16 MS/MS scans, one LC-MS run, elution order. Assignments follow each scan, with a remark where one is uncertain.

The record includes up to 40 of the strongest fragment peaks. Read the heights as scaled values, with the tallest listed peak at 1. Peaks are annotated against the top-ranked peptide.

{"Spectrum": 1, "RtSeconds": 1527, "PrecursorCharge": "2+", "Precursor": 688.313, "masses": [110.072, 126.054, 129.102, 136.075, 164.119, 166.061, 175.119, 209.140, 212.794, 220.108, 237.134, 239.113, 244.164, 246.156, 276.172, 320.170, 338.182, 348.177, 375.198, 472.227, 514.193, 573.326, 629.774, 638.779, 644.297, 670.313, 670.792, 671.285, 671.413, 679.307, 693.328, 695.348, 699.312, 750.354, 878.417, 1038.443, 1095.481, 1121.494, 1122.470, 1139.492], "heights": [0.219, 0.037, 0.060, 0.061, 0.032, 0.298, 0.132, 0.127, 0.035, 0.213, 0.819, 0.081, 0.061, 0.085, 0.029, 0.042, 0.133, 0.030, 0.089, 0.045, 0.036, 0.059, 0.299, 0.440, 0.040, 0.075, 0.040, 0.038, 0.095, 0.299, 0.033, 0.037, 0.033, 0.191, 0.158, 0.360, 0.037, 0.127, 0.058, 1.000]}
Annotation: y(1) +R 175.119; y(6) 693.328; y(7) +G 750.354; y(8) +Q 878.417; y(9) +C(+57.02) 1038.443; y(10) +T 1139.492; y(11)^2 +H 638.779; b(2) +VH 237.134; b(3) +T 338.182; y(10)-H2O 1121.494; y(10)-NH3 1122.470; y(11)-H2O^2 629.774; b(3)-H2O 320.170; a(2) 209.140; precursor-H2O^2 679.307; int HT 239.113; imm. H 110.072
ID: VHTC(+57.02)QGGSC(+57.02)ITR, 99%
Organism: Mus musculus

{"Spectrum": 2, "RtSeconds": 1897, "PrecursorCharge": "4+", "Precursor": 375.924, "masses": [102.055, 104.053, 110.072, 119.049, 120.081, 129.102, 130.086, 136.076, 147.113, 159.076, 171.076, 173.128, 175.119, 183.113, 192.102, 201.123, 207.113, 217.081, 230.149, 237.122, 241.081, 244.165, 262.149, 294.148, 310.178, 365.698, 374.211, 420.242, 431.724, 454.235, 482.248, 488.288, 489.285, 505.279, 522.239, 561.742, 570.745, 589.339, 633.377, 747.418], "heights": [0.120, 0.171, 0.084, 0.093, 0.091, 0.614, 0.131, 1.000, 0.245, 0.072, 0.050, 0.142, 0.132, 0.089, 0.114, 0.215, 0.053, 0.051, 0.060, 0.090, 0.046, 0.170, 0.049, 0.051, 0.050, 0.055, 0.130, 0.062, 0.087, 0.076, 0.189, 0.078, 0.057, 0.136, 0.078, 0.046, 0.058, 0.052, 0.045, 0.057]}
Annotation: y(1) +K 147.113; y(2) +M(+15.99) 294.148; y(9)^2 570.745; y(1)-H2O 129.102; y(1)-NH3 130.086; y(2)-CH4SO 230.149; y(4)-CH4SO 489.285; y(9)-H2O^2 561.742; imm. E 102.055; imm. M 104.053
ID: MTKEEEEAMKM(+15.99)K, 80%; alternatively MTKEEEEAM(+15.99)KMK, 10%
Positional isomers that this scan does not fully resolve.
Organism: Mus musculus

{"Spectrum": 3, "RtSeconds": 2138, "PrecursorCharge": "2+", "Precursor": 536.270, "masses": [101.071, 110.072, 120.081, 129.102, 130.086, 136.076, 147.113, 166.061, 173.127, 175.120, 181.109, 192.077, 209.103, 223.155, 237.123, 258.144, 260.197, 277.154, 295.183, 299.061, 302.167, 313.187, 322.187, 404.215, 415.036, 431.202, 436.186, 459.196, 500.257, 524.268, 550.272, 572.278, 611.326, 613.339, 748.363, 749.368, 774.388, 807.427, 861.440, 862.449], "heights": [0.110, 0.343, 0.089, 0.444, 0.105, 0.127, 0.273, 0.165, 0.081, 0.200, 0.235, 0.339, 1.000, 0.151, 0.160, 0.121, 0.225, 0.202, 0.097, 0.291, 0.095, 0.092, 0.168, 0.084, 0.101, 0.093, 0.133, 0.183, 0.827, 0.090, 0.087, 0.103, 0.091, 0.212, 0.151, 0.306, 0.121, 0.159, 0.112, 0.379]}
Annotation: y(1) +R 175.120; y(5) 500.257; y(6) +I 613.339; y(8) +GH 807.427; y(8)^2 404.215; b(4) 459.196; b(5) +I 572.278; a(2) 237.123; a(4) 431.202; imm. H 110.072; imm. Y 136.076
ID: TYGHIPNGGR, 90%
Organism: Mus musculus

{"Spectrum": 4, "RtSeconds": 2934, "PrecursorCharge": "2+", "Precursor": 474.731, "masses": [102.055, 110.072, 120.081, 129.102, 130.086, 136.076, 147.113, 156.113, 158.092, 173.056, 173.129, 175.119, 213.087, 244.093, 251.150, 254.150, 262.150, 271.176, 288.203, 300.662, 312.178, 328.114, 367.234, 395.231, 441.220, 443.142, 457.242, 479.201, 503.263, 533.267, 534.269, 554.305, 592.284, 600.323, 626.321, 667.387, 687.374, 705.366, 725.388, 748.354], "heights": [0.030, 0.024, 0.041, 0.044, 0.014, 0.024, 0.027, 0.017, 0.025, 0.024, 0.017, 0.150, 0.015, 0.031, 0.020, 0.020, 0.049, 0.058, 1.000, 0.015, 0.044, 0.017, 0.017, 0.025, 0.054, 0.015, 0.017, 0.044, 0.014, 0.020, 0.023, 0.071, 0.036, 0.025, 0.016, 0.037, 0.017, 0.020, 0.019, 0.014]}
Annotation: y(1) +R 175.119; y(2) +S 262.150; y(4) +GC(+57.02) 479.201; y(5) +L 592.284; y(6) +L 705.366; b(2) +DG 173.056; b(3) +A 244.093; y(1)-NH3 158.092; y(6)-H2O 687.374
ID: DGALLGC(+57.02)SR, 99%
Organism: Mus musculus

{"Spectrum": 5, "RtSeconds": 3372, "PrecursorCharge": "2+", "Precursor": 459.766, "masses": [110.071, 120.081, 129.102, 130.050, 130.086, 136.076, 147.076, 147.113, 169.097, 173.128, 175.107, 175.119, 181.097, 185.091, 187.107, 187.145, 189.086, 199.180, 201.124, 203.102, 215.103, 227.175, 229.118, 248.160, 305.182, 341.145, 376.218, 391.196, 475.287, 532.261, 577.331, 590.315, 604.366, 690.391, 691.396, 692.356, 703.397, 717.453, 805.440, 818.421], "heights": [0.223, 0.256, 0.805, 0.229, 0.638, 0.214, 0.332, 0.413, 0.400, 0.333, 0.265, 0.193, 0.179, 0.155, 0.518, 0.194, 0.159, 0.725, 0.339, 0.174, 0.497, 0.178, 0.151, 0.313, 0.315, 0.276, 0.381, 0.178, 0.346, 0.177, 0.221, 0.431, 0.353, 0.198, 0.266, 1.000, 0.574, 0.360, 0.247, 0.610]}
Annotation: y(1) +K 147.113; y(3) +AS 305.182; y(4) +A 376.218; y(1)-H2O 129.102; y(1)-NH3 130.086
ID: KATEIAASK, 90%
Organism: Mus musculus

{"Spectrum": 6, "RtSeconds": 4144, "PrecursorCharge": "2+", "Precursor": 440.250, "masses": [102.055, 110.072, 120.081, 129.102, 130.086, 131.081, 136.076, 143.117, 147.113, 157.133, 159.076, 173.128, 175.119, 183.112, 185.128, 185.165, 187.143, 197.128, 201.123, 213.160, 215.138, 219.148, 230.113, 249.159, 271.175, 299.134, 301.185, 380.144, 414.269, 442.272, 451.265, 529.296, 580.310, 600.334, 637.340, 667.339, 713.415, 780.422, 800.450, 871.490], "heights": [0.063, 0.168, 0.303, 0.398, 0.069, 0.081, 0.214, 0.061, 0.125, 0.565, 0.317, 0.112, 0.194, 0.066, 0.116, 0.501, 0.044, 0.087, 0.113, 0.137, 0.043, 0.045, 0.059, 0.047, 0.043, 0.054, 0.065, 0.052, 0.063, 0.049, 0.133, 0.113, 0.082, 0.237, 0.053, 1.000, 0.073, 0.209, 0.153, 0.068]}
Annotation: y(1) +R 175.119; y(3) +YL 451.265; y(4) +E 580.310; y(5) +S 667.339; y(6) +L 780.422; b(2) +VL 213.160; y(2)-NH3 271.175; a(2) 185.165; int SEY 380.144; imm. E 102.055; imm. Y 136.076
ID: VLSEYLR, 99%
Organism: Mus musculus

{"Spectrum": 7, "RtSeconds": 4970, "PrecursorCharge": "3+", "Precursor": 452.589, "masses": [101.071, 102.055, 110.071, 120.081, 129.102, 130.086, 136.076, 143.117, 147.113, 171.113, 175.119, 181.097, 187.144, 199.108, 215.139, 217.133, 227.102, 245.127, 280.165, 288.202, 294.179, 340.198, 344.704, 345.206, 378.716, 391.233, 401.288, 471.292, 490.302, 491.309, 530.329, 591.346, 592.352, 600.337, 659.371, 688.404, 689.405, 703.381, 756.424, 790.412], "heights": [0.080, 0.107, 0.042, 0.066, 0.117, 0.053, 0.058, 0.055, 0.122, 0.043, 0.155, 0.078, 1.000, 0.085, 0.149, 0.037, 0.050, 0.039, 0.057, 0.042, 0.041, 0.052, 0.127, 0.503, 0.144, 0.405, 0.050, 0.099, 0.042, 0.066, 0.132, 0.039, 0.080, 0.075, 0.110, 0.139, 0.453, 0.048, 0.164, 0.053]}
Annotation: y(1) +R 175.119; y(2) +L 288.202; y(3) +L 401.288; y(4) +E 530.329; y(5) +E 659.371; y(6) +P 756.424; y(6)^2 378.716; b(5) 471.292; b(6) +E 600.337; b(3)-H2O^2 120.081; b(4)-H2O 340.198; imm. E 102.055
ID: KGATLEPEELLR, 99%
Organism: Mus musculus
Likely also present: TLPTVPFK (2+, m/z 451.77): y(1) 147.113; b(2) 215.139; y(2) 294.179; y(3) 391.233; y(4) 490.302; y(5) 591.346; y(6) 688.404

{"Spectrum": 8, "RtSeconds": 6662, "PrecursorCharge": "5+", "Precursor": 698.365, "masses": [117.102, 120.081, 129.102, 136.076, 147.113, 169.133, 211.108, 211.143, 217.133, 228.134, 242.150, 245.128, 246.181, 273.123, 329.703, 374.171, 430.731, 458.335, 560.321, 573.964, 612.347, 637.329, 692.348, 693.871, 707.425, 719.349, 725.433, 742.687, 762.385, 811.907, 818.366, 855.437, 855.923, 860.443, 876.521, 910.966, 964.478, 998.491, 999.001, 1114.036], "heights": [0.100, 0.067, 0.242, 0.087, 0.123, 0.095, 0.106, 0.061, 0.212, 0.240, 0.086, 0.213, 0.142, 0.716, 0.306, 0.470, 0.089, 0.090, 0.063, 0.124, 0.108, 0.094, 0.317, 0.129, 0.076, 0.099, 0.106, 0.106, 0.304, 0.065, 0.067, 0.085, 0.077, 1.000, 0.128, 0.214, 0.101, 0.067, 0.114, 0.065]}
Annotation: y(5)^2 329.703; y(7) +SD 860.443; y(7)^2 430.731; y(11)^2 637.329; y(12)^2 +L 693.871; y(13)^2 +H 762.385; y(14)^2 +W 855.437; y(19)^3 742.687; y(25)^3 964.478; b(2) +VQ 228.134; b(2)-NH3 211.108
ID: VQLQKPLVLNEADNTDWHLLQGDSDVRVER, 90%
Organism: Mus musculus

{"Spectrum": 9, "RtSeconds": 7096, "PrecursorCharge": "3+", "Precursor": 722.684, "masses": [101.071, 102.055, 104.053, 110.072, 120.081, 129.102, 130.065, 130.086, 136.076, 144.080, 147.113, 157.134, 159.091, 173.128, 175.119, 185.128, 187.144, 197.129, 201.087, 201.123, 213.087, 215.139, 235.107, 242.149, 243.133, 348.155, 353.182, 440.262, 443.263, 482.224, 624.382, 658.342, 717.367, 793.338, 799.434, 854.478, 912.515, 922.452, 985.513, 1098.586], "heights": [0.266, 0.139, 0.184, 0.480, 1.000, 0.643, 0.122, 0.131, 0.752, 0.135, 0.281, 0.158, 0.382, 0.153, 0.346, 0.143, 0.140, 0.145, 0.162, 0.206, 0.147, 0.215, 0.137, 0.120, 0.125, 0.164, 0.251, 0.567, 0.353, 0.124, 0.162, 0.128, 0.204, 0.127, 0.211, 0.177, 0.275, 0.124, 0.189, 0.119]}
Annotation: y(1) +R 175.119; y(4) +PPA 440.262; y(6) +AL 624.382; y(8) +TE 854.478; y(9) +M 985.513; b(3) +(-17.03)-QLQ 353.182; b(4) +E 482.224; a(2) 197.129; imm. Q 101.071; imm. E 102.055; imm. M 104.053
ID: (-17.03)-QLQEETSPDGIMTEALPPAR, 90%
Organism: Mus musculus

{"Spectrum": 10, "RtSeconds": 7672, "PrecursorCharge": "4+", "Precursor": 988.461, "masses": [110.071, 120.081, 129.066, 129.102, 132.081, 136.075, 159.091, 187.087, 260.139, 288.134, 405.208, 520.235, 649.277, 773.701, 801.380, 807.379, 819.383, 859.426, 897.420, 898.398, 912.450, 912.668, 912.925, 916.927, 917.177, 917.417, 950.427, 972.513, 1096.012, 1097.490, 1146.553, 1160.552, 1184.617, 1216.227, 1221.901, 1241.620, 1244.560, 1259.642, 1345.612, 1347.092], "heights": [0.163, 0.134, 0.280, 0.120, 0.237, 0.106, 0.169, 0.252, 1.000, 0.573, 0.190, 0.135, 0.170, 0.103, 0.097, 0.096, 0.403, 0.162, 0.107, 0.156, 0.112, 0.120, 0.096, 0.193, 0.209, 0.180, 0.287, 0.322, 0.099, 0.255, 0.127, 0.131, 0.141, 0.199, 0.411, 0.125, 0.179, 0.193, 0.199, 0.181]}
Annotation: y(4) 405.208; y(5) +D 520.235; y(6) +E 649.277; y(8) +GI 819.383; y(9) +M 950.427; y(10) +F 1097.490; y(11) +F 1244.560; y(12) +T 1345.612; y(32)^3 1221.901; b(2) +TW 288.134; b(9) 1146.553; b(10) +I 1259.642; y(1)-H2O 129.102; b(10)-H2O 1241.620; a(2) 260.139; imm. H 110.071; imm. F 120.081; imm. Y 136.075; imm. W 159.091
ID: TWPIFTRDEIPGDNNHNLYGHQTFFMGIEDNSGK, 90%
Organism: Mus musculus

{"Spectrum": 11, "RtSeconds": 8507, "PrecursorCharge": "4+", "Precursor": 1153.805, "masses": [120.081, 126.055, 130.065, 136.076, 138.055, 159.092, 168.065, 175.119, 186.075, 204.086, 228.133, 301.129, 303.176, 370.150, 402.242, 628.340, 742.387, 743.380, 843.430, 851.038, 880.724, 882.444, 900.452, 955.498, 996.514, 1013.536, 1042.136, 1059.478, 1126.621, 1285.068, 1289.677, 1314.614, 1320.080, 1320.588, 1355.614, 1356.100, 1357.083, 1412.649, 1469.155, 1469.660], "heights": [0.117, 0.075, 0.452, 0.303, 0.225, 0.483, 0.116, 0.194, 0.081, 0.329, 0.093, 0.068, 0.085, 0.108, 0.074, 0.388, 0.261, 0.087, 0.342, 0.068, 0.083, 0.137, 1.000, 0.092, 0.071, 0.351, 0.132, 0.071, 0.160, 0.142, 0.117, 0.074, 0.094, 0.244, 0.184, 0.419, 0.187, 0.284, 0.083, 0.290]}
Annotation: y(1) +R 175.119; y(2) +Q 303.176; y(3) +V 402.242; y(5) +PE 628.340; y(6) +N 742.387; y(7) +T 843.430; y(8) +G 900.452; y(9) +L 1013.536; y(10) +L 1126.621; y(11) +Y 1289.677; b(11) 1314.614; b(23)^2 1320.080; b(24)^2 +A 1355.614; b(26)^2 +IN 1469.155; y(8)-H2O 882.444; y(9)-NH3 996.514; int IN 228.133; int NW 301.129; imm. F 120.081; imm. Y 136.076; imm. W 159.092; b(23)^2 13C 1320.588
ID: LSQEDIREEVDTFM(+15.99)FEGHDTTAAAINWSLYLLGTNPEVQR, 90%

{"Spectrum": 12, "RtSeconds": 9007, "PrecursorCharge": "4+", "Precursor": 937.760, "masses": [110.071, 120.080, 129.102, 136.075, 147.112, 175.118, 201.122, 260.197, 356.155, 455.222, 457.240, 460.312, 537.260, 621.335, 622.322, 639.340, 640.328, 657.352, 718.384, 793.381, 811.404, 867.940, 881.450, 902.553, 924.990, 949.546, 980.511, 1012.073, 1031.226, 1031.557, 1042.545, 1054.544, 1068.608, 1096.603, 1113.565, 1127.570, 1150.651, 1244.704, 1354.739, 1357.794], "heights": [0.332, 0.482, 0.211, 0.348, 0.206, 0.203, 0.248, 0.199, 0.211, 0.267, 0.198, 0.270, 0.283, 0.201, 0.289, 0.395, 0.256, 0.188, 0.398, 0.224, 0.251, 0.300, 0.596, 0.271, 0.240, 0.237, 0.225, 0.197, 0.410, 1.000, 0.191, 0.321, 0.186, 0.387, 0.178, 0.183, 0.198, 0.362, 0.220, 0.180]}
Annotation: y(1) +K 147.112; y(2) +I 260.197; y(4) +TV 460.312; y(8) 902.553; y(12) 1244.704; y(13) +L 1357.794; y(19)^2 1012.073; y(20)^2 +L 1068.608; y(28)^3 1031.226; b(7) 657.352; y(1)-H2O 129.102; b(4)-H2O 356.155; b(5)-H2O 455.222; b(7)-H2O 639.340; b(7)-NH3 640.328; imm. H 110.071; imm. Y 136.075; y(28)^3 13C 1031.557
ID: NGTTVLAPPDVQQQYLSSIQHLLGDGLTELVTVIK, 90%
Organism: Mus musculus

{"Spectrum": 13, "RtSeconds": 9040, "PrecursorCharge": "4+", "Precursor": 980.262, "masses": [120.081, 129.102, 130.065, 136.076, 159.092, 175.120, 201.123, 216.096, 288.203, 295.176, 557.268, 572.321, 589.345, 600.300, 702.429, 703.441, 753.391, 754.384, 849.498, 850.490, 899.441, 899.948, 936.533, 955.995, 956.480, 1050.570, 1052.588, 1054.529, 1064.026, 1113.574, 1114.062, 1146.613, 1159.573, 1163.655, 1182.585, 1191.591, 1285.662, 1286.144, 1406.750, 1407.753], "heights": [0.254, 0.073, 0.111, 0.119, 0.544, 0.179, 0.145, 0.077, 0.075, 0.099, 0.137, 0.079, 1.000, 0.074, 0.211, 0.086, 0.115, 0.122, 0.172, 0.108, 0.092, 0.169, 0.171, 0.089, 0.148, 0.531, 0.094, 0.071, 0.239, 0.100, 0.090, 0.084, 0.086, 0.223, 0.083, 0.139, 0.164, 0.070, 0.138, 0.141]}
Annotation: y(1) +R 175.120; y(2) +L 288.203; y(5) +PGF 589.345; y(5)^2 295.176; y(6) +L 702.429; y(7) +F 849.498; y(8) +S 936.533; y(9) +N 1050.570; y(10) +L 1163.655; y(12) +GW 1406.750; b(5) 557.268; b(7) +PV 753.391; b(10) +KDY 1159.573; b(16)^2 899.441; b(17)^2 +L 955.995; y(5)-NH3 572.321; b(19)-H2O^2 1054.529; b(22)-NH3^2 1191.591; a(2) 201.123; int SQ 216.096; imm. F 120.081; imm. Y 136.076; imm. W 159.092; b(16)^2 13C 899.948; y(12) 13C 1407.753
ID: DIDGRPVKDYFSLGYALSQVSSLGWLNSFLPGFLR, 90%
Organism: Mus musculus

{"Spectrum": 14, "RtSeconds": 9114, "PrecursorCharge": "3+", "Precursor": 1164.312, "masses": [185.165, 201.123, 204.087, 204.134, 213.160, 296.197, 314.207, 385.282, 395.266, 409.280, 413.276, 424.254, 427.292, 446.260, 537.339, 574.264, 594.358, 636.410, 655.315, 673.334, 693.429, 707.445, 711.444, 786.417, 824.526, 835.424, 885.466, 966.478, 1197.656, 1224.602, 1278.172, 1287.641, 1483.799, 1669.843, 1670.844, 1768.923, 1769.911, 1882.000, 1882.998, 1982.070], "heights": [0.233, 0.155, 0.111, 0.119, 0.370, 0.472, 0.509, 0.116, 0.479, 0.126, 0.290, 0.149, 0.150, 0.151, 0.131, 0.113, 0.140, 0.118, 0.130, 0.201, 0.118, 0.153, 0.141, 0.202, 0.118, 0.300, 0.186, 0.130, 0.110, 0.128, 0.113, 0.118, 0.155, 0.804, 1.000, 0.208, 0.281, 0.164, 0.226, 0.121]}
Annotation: y(2) +GK 204.134; y(4) +LE 446.260; y(8) 966.478; y(15) 1669.843; y(15)^2 835.424; y(16) +V 1768.923; y(17) +I 1882.000; y(23)^2 1197.656; b(2) +LV 213.160; b(3) +T 314.207; b(4) +V 413.276; b(8) 711.444; b(9) +L 824.526; b(3)-H2O 296.197; b(4)-H2O 395.266; b(7)-H2O 636.410; b(8)-H2O 693.429; a(2) 185.165; a(4) 385.282; int VT 201.123; int VIVP 409.280; y(15) 13C 1670.844; y(17) 13C 1882.998
ID: LVTVLGAGLLC(+57.02)GTALAVIVPEGVHALYEEVLEGK, 90%
Organism: Mus musculus

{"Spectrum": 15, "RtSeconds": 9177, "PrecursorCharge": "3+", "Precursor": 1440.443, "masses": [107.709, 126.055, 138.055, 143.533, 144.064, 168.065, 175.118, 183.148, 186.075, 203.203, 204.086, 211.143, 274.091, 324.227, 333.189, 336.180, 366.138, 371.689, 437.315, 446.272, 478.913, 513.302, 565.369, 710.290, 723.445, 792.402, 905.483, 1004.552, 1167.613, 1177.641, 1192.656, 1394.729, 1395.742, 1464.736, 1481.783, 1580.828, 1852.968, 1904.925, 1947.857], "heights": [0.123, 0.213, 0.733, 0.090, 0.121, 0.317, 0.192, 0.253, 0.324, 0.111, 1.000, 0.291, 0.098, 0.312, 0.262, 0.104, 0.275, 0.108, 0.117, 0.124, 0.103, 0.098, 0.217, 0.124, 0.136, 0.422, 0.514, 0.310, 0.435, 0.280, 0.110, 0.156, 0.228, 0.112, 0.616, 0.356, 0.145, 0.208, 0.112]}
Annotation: y(1) +R 175.118; y(3) +SA 333.189; y(4) +L 446.272; y(7) +SQM 792.402; y(8) +I 905.483; y(9) +V 1004.552; y(10) +Y 1167.613; y(12) +NL 1394.729; y(13) +S 1481.783; y(14) +V 1580.828; y(13)-NH3 1464.736; int IPI 324.227; int PIILQ 565.369; y(12) 13C 1395.742
ID: GQYNTYPIKLFYTSNIPIILQSALVSNLYVISQMLSAR, 90%
Organism: Mus musculus

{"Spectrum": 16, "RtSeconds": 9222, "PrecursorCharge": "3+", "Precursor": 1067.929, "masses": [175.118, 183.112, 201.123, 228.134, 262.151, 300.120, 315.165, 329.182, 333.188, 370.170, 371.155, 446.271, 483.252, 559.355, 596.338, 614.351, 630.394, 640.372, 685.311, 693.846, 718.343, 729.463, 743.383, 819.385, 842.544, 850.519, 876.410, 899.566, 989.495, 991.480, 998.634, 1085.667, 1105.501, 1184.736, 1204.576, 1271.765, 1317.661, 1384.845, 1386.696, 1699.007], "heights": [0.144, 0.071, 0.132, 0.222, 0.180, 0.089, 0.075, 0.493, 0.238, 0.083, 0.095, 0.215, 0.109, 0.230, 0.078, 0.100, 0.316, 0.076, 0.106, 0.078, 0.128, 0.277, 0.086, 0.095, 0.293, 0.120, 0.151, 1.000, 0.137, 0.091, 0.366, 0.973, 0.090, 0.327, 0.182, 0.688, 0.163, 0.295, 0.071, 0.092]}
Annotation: y(1) +R 175.118; y(2) +S 262.151; y(3) +A 333.188; y(4) +L 446.271; y(5) +L 559.355; y(6) +A 630.394; y(7) +V 729.463; y(8) +L 842.544; y(9) +G 899.566; y(10) +V 998.634; y(11) +S 1085.667; y(12) +V 1184.736; y(13) +S 1271.765; y(14) +L 1384.845; y(18) 1699.007; b(3) +GAV 228.134; b(4) +T 329.182; b(7) +PEY 718.343; b(8) +T 819.385; b(10) +TA 991.480; b(12) +NV 1204.576; b(13) +I 1317.661; b(14)-H2O 1386.696; int VT-H2O 183.112; int VT 201.123; int GSGL 315.165
ID: GAVTPEYTTANVISVGSGLLSVSVGLVALLASR, 99%
Organism: Mus musculus

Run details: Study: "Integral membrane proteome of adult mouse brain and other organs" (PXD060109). The sample originates from Mus musculus. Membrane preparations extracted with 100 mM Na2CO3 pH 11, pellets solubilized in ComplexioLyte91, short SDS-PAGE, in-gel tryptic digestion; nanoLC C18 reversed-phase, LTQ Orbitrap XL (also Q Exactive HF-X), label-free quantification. Sample details: genotype: wild type; material: intestine; extract: integral membrane fraction (carbonate-extracted); time: adult. The sample was digested using trypsin.